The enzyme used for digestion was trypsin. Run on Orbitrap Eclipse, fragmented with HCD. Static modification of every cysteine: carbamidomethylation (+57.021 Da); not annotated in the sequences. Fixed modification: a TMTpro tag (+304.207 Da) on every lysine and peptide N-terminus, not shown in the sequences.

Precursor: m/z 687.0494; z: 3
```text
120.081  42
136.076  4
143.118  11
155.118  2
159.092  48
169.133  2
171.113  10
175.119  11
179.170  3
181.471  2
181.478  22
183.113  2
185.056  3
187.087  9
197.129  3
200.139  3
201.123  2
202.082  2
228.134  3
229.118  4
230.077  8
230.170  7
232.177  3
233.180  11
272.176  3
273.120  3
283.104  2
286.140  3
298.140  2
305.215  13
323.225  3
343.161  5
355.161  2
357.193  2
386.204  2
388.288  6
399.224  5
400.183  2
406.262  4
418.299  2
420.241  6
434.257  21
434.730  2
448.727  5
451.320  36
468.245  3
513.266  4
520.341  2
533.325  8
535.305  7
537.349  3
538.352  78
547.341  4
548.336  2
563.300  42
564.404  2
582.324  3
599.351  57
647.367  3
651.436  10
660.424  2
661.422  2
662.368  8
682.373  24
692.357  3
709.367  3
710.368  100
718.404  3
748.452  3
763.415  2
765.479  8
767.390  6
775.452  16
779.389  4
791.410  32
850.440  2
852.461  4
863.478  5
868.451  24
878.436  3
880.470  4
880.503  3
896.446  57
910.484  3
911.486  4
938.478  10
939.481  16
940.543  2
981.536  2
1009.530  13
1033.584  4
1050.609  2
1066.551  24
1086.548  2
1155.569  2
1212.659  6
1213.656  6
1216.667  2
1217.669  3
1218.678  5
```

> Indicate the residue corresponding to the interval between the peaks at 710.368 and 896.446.
The gap amounts to 186.078; the matching residue is tryptophan (W) at residue mass 186.079.

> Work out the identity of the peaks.
451.320: y1+ +K, 538.352: y2+ +S, 651.436: y3+ +L, 765.479: y4+ +N, 880.503: y5+ +D, 1050.609: y7+ +GL, 434.257: b1+ +E, 563.300: b2+ +E, 710.368: b3+ +F, 896.446: b4+ +W, 1009.530: b5+ +L, 1066.551: b6+ +G, 520.341: y2-H2O+, 748.452: y4-NH3+, 863.478: y5-NH3+, 1033.584: y7-NH3+, 692.357: b3-H2O+, 878.436: b4-H2O+, 406.262: a1+, 535.305: a2+, 682.373: a3+, 868.451: a4+, 981.536: a5+, 143.118: int(LG-CO), 171.113: int(LG), 183.113: int(LS-H2O), 200.139: int(NL-CO), 201.123: int(LS), 202.082: int(DN-CO), 228.134: int(NL), 229.118: int(LD), 230.077: int(DN), 286.140: int(GLD), 343.161: int(LDN), 357.193: int(WLG), 399.224: int(LGLD), 400.183: int(GLDN), 120.081: imm. F, 159.092: imm. W, 305.215: tag ion

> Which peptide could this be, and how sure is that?
EEFWLGLDNLSK (prob. 99%)

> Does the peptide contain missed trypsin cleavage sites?
No site was missed.

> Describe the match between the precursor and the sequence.
From the calculated m/z, 687.0500, an error of -0.9 ppm follows.